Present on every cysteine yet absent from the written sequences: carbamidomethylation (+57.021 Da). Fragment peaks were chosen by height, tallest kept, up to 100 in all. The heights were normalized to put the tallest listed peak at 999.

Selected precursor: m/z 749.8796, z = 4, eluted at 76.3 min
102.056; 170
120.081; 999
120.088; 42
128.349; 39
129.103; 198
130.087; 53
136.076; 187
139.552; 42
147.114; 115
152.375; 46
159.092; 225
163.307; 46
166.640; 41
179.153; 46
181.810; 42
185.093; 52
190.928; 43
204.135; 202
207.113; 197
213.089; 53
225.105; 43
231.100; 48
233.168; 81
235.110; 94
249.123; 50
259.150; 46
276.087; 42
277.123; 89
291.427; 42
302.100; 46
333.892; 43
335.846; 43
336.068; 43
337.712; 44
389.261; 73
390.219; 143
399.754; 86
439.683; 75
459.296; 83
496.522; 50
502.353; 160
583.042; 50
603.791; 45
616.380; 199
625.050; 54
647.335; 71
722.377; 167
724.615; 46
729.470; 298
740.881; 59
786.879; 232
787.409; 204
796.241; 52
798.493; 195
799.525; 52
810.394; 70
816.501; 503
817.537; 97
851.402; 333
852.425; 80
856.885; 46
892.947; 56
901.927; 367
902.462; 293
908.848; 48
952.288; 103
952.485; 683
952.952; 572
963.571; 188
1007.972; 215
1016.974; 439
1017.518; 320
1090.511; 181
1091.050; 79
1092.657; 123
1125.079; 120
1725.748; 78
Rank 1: KLFIGGLSFETTEESLRNYYEQWGK as its M+1 isotope
Posterior probability: 90%
Other candidates: none close
Mods: none
Molecular formula: C138H203N33O42
Intensity explained: 56%
Organism: Homo sapiens
Observed mass: 2995.489 Da (M+1 peak)
Residues the ladder does not order: K1-F3, I4-G6, E10-T11, E14-Y19, Y20-Q22
Assignments:
y1 147.114
y2 204.135
y3 390.219
y6 810.394
y12(2+) 786.879
y13(2+) 851.402
y14(2+) 901.927
y16(2+) 1016.974
y17(2+) 1090.511
b3 389.261
b6 616.380
b7 729.470
b8 816.501
b9 963.571
y1-H2O 129.103
y1-NH3 130.087
y16-H2O(2+) 1007.972
b8-H2O 798.493
b8-H2O(2+) 399.754
SF-CO internal 207.113
ET-H2O internal 213.089
ET internal 231.100
SF internal 235.110
FE-CO internal 249.123
FE internal 277.123
Imm-E 102.056
Imm-F 120.081
Imm-Y 136.076
Imm-W 159.092

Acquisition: Biological source: Homo sapiens. The protein sample was treated with trypsin for digestion. Acquired with HCD fragmentation.